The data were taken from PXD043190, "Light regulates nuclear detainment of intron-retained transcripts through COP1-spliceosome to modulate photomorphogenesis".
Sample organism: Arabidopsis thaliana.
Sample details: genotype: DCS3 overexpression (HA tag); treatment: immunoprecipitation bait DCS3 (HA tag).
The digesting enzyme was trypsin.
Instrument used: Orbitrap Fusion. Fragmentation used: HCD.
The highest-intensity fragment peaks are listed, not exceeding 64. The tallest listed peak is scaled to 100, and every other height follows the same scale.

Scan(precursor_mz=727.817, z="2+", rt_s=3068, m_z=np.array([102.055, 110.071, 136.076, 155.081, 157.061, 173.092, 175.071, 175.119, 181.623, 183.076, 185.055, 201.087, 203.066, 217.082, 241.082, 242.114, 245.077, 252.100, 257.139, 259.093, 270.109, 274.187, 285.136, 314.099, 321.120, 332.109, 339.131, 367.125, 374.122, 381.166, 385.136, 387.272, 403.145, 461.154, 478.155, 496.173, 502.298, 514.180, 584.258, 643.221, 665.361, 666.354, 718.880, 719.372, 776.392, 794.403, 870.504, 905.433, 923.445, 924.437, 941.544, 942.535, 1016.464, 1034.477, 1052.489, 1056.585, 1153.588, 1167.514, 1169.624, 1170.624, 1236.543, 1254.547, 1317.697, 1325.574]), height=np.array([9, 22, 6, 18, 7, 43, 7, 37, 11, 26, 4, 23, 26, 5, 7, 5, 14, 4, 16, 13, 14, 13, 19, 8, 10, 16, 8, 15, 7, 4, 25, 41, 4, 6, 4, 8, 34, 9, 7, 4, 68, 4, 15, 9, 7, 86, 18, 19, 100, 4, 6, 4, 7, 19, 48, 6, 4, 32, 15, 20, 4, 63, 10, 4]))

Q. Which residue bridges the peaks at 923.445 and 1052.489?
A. Peak-to-peak difference 129.044; matches glutamate (E), residue mass 129.043.

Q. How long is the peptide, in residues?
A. 12 residues in total.

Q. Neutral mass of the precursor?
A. M = (m/z − 1.00728) × 2 = 1453.619 Da.

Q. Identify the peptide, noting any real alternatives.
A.
#1 EASDEEEYDLVR | near certain, 99%

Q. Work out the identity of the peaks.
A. y1 +R 175.12 | y2 +V 274.19 | y3 +L 387.27 | y4 +D 502.30 | y5 +Y 665.36 | y6 +E 794.40 | y7 +E 923.45 | y8 +E 1052.49 | y9 +D 1167.51 | y9^2+ 584.26 | y10 +S 1254.55 | y11 +A 1325.57 | b2 +EA 201.09 | b4 +SD 403.15 | y6-H2O 776.39 | y7-H2O 905.43 | y8-H2O 1034.48 | y10-H2O 1236.54 | b2-H2O 183.08 | b3-H2O 270.11 | b4-H2O 385.14 | b5-H2O 514.18 | b6-H2O 643.22 | a1 102.06 | a2 173.09 | SD-CO internal 175.07 | SD-H2O internal 185.06 | SD internal 203.07 | DE-CO internal 217.08 | EE-H2O internal 241.08 | DE internal 245.08 | EE internal 259.09 | SDE-H2O internal 314.10 | SDE internal 332.11 | DEE internal 374.12 | SDEE internal 461.15 | imm(Y) 136.08

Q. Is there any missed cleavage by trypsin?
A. Zero missed sites.

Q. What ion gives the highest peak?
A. m/z: 923.445 | Ion: y7 | Description: the last 7 residues (EEYDLVR), charge 1+

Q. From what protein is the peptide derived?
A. Protein ILITYHIA (ILA, F4I893), residues 1328 to 1339 (not unique: other genes encoding it, 4).

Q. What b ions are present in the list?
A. b2 and b4.